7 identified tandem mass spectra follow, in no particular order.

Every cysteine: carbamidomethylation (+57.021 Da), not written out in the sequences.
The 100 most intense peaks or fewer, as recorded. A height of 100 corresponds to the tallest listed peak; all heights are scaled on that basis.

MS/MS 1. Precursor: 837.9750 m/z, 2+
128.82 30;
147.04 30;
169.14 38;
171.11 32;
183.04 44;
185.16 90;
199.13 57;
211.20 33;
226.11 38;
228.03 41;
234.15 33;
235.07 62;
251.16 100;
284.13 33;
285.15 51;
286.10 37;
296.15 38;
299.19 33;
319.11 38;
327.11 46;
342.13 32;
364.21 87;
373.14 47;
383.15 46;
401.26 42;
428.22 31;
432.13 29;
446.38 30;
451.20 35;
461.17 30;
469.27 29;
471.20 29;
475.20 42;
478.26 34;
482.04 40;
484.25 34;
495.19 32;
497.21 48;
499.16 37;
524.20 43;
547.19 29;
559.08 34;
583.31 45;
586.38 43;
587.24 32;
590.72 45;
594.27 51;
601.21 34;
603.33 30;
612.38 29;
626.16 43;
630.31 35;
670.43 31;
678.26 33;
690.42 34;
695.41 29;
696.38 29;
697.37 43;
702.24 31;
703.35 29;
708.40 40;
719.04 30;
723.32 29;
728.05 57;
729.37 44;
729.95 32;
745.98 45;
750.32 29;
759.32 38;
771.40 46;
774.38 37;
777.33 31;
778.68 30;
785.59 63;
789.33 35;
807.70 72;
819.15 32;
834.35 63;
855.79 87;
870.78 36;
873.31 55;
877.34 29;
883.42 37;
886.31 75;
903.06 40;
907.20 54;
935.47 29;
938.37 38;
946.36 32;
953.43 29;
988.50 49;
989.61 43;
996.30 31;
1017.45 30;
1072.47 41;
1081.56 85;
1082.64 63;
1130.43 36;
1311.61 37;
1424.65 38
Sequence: IHLTEPPIAEISNLK
Match confidence: fairly confident
Peak assignments: 147.04 = y1, 251.16 = b2, 364.21 = b3, 461.17 = y4, 594.27 = b5, 774.38 = y7, 1081.56 = y10, 1082.64 = y10 isotope, 1311.61 = y12, 1424.65 = y13

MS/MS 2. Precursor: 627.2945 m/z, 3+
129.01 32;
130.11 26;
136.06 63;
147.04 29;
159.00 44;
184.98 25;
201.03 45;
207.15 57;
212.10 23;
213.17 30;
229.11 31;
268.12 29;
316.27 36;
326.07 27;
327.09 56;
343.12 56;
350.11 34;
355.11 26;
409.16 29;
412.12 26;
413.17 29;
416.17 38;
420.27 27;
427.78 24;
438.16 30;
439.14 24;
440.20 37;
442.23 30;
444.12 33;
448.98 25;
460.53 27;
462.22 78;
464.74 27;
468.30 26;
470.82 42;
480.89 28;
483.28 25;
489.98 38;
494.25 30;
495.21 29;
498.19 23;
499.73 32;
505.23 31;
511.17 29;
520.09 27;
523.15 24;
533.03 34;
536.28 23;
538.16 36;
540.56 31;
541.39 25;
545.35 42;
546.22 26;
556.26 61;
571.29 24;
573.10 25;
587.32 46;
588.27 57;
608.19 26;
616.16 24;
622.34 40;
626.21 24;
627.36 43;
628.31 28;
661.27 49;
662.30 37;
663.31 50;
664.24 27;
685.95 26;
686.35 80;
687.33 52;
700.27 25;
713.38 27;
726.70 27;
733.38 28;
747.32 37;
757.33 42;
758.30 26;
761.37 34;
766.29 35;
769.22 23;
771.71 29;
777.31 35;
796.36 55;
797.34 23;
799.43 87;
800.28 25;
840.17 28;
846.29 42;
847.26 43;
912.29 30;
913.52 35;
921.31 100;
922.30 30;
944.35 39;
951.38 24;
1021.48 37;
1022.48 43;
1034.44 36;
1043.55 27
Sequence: DPNLDKYIGSDEAWEK
Match confidence: confident
Peak assignments: 129.01 = y1-H2O, 136.06 = immonium Y, 147.04 = y1, 159.00 = immonium W, 184.98 = a2, 213.17 = b2, 327.09 = b3, 440.20 = b4, 462.22 = y3, 533.03 = y4, 663.31 = y11^2+, 777.31 = y6, 846.29 = b7, 921.31 = y8, 922.30 = y8 isotope, 1034.44 = y9

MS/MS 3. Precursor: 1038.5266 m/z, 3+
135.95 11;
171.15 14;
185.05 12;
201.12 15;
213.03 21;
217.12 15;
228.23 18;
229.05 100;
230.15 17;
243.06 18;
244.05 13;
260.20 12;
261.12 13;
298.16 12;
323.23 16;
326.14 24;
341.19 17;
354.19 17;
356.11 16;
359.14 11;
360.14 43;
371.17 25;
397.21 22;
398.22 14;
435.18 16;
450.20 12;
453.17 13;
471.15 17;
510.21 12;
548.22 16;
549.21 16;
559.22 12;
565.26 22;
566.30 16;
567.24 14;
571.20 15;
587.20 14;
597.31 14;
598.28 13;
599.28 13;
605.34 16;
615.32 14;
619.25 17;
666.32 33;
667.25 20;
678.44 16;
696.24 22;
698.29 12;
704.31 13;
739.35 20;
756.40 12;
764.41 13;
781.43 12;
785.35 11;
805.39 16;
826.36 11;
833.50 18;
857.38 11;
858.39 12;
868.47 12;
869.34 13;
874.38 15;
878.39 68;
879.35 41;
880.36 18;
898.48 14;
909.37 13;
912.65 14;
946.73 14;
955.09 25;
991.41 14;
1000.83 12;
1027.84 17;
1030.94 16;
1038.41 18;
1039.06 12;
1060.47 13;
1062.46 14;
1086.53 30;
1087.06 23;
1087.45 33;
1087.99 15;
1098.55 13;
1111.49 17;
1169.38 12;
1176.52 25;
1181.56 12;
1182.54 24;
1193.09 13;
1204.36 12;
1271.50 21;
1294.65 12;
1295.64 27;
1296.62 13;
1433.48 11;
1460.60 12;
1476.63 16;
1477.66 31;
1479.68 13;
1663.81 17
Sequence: VEMINQQVPDLALSVHYNALPDYGDALK
Match confidence: fairly confident
Peak assignments: 135.95 = immonium Y, 201.12 = a2, 229.05 = b2, 260.20 = y2, 360.14 = b3, 559.22 = a5, 587.20 = b5, 666.32 = y6, 698.29 = b6-NH3, 781.43 = y7, 826.36 = b7-NH3, 878.39 = y8, 879.35 = y8 isotope, 991.41 = y9, 1062.46 = y10 or b19^2+, 1086.53 = y20^2+, 1176.52 = y11, 1476.63 = y13

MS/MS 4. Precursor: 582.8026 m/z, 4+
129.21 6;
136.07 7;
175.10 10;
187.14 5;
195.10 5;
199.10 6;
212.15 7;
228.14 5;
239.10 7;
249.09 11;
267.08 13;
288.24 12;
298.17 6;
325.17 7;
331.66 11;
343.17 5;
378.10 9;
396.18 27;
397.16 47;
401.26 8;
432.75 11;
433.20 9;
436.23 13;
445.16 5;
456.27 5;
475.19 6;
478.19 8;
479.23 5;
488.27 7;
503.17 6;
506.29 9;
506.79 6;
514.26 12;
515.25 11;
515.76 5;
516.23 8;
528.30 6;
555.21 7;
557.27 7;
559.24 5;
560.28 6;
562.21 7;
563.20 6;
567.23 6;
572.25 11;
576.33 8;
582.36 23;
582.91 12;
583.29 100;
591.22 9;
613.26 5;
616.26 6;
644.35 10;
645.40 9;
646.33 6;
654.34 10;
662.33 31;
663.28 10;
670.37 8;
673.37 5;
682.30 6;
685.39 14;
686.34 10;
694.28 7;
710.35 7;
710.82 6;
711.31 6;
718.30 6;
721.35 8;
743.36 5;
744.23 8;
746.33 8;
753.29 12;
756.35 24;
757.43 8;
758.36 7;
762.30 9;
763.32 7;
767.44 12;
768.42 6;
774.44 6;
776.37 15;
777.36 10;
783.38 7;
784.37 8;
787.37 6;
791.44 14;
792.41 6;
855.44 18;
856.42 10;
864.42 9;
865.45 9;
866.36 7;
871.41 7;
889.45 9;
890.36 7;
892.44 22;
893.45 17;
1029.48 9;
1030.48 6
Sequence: EHPNINGFINYHTFSGVILR
Match confidence: confident
Peak assignments: 136.07 = immonium Y, 175.10 = y1, 239.10 = a2, 249.09 = b2-H2O, 267.08 = b2, 288.24 = y2, 396.18 = y7^2+, 401.26 = y3, 478.19 = b4, 557.27 = y5, 591.22 = b5, 644.35 = y6, 762.30 = b7, 774.44 = y7-NH3, 791.44 = y7, 792.41 = y7 isotope, 892.44 = y8, 1029.48 = y9, 1030.48 = y9 isotope

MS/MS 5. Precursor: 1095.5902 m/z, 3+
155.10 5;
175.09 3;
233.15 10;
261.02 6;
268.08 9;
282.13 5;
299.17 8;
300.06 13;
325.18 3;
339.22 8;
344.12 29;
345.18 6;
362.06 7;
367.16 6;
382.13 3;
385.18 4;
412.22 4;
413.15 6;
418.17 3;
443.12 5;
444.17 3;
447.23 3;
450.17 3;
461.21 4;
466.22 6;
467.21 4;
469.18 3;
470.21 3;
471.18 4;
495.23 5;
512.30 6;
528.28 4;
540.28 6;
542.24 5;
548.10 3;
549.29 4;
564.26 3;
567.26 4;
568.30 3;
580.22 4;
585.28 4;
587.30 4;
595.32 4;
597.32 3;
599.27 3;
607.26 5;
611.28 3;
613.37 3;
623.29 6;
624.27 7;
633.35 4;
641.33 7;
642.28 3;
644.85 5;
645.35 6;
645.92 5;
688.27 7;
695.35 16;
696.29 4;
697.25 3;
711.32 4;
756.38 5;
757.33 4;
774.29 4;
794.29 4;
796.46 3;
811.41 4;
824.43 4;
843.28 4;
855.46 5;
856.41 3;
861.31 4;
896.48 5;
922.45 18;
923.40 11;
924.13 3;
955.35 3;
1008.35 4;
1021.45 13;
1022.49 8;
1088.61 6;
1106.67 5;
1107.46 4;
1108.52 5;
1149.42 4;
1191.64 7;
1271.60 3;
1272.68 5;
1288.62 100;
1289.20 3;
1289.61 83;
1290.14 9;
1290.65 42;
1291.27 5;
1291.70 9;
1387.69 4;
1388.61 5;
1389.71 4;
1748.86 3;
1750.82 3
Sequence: VAQLQTPSLSVPSDLPYTVPGLVQVFTSGQR
Match confidence: confident
Peak assignments: 175.09 = y1, 282.13 = b3-NH3, 299.17 = b3, 339.22 = y6-H2O^2+, 412.22 = b4, 447.23 = y4, 512.30 = a5, 540.28 = b5, 613.37 = a6, 623.29 = b6-H2O, 624.27 = b6-NH3, 641.33 = b6, 642.28 = b6 isotope, 644.85 = y12^2+, 695.35 = y6, 696.29 = y6 isotope, 922.45 = y8, 923.40 = y8 isotope, 1021.45 = y9, 1022.49 = y9 isotope, 1106.67 = b11-H2O, 1191.64 = y11, 1271.60 = y12-NH3, 1288.62 = y12, 1387.69 = y13, 1748.86 = y16

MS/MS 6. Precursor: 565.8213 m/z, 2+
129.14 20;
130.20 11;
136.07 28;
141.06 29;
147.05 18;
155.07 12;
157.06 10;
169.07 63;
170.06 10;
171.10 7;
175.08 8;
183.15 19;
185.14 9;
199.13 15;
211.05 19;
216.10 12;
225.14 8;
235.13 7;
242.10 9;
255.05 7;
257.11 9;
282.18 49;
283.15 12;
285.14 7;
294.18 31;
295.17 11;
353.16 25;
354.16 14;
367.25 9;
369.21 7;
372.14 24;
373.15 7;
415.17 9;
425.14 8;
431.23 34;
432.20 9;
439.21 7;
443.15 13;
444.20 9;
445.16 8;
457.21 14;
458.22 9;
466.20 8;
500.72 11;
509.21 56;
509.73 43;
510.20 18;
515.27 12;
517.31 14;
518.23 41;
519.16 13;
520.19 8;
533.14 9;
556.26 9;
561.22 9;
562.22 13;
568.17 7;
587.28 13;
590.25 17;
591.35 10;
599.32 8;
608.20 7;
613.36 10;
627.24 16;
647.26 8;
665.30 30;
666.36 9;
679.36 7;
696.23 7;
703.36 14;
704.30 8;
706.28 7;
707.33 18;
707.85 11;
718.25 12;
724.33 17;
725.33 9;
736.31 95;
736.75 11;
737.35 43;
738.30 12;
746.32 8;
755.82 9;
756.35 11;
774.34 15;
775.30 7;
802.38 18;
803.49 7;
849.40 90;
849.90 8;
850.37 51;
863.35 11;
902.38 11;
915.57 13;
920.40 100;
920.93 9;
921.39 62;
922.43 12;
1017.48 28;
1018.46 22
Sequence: IPAIAFSHFK
Match confidence: confident
Peak assignments: 147.05 = y1, 183.15 = a2, 211.05 = b2, 282.18 = b3, 294.18 = y2, 367.25 = a4, 425.14 = y7^2+, 431.23 = y3, 432.20 = y3 isotope, 466.20 = b5, 509.21 = y9^2+, 518.23 = y4, 519.16 = y4 isotope, 613.36 = b6, 647.26 = y5-H2O, 665.30 = y5, 666.36 = y5 isotope, 736.31 = y6, 849.40 = y7, 920.40 = y8, 1017.48 = y9, 1018.46 = y9 isotope

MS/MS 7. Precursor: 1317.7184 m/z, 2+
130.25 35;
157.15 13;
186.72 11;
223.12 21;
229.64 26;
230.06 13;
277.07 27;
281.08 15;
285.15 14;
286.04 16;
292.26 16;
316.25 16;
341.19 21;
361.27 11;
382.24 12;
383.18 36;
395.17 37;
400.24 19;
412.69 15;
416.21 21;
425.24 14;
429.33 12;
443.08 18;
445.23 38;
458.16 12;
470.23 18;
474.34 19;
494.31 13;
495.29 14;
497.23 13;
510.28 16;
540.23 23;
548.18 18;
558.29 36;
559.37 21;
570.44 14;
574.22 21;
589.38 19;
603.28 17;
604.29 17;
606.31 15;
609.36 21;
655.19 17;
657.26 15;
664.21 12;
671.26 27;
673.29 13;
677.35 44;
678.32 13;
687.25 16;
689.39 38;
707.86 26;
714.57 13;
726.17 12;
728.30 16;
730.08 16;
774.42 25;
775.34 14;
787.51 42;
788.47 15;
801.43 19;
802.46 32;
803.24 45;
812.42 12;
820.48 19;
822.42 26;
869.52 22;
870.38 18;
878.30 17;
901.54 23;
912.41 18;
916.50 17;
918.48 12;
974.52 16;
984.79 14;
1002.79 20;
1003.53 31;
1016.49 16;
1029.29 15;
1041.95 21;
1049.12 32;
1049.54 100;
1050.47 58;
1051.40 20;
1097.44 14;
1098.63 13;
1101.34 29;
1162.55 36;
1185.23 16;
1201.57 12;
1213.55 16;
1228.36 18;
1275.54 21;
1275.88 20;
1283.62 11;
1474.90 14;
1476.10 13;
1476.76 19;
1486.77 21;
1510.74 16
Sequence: LESVEFDNILAQLLPLYSDLLTK
Match confidence: fairly confident
Peak assignments: 230.06 = y2-H2O, 361.27 = y3, 429.33 = b4, 474.34 = y4, 540.23 = b5-H2O, 558.29 = b5, 589.38 = y5, 677.35 = a6, 687.25 = b6-H2O, 802.46 = b7-H2O, 820.48 = b7, 822.42 = y7-NH3, 1029.29 = b9-H2O, 1049.54 = y9, 1050.47 = y9 isotope, 1162.55 = y10, 1213.55 = b11-H2O, 1275.54 = y11, 1474.90 = y13, 1476.10 = y13 isotope

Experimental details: Organism(s): Trichodesmium erythraeum IMS101. The sample: strain: IMS101. Digest: trypsin. Run on Orbitrap Fusion. Expect fragment mass errors of up to 0.5 m/z.